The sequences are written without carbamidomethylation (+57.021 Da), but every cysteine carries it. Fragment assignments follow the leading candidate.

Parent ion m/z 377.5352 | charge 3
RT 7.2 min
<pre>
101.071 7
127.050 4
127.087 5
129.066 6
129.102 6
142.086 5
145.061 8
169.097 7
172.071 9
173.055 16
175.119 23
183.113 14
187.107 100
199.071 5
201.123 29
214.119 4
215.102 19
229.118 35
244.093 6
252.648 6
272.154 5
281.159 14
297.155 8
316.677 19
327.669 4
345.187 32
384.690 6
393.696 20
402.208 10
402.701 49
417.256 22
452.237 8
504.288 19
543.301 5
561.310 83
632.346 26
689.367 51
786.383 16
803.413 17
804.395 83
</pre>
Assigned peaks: 175.119 (y1); 417.256 (y4); 504.288 (y5); 252.648 (y5^2); 561.310 (y6); 281.159 (y6^2); 632.346 (y7); 316.677 (y7^2); 689.367 (y8); 345.187 (y8^2); 803.413 (y9); 402.208 (y9^2); 229.118 (b2); 543.301 (y6-H2O); 272.154 (y6-H2O^2); 786.383 (y9-NH3); 393.696 (y9-NH3^2); 201.123 (a2); 101.071 (internal-GA-CO); 127.050 (internal-GS-H2O); 129.066 (internal-GA); 145.061 (internal-GS); 172.071 (internal-NG); 187.107 (internal-DV-CO); 214.119 (internal-VN); 215.102 (internal-DV)
Candidates, best first:
1. IDVNGAGSGGKR | 99%
Mods: none; Molecular formula: C45H79N17O17; Theoretical neutral mass: 1129.5840 Da; Precursor error: -0.2 ppm; Explained intensity: 73%; Cleavages seen: 8 of 11; Neutral mass: 1129.584 Da; Order taken from the database: I1-D2, G9-K11

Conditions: The digest was prepared with trypsin. Analysis was carried out on Orbitrap Exploris 480.